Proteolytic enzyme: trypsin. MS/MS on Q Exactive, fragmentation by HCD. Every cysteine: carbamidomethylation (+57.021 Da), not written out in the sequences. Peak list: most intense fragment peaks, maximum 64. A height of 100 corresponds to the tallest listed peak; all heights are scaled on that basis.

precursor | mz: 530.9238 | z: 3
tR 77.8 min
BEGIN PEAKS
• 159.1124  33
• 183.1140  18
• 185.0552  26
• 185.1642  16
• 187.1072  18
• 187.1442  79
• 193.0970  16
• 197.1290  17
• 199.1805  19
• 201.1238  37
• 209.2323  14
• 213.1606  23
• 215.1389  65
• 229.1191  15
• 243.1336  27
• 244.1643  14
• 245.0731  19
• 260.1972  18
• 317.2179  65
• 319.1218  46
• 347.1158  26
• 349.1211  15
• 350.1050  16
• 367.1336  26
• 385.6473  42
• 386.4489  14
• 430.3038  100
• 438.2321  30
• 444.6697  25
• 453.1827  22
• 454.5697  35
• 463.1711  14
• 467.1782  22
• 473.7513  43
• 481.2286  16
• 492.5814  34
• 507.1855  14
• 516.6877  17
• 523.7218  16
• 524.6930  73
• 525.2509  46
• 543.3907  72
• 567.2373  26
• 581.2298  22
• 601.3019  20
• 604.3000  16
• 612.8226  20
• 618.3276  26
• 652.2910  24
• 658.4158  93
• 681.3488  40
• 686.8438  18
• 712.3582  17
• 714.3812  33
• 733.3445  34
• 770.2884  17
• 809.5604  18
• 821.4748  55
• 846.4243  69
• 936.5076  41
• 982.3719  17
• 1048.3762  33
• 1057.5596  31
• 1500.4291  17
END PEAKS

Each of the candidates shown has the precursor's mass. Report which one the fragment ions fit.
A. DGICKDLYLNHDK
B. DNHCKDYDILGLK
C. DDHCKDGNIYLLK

B. Matches among the b and y ions: 0 for A, 17 for B and 2 for C.

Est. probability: 0.99
Fragment assignments:
  159.1124 y3(2+)
  201.1238 int(DI-CO)
  229.1191 int(DI)
  260.1972 y2
  317.2179 y3
  349.1211 b3-H2O
  350.1050 b3-NH3
  367.1336 b3
  385.6473 b6(2+)
  430.3038 y4
  454.5697 y11(3+)
  467.1782 b7(2+)
  492.5814 y12(3+)
  524.6930 b8(2+)
  525.2509 parent-NH3(3+)
  543.3907 y5
  581.2298 b9(2+)
  604.3000 y10-NH3(2+)
  612.8226 y10(2+)
  658.4158 y6
  681.3488 y11(2+)
  770.2884 b6
  821.4748 y7
  936.5076 y8
  1048.3762 b8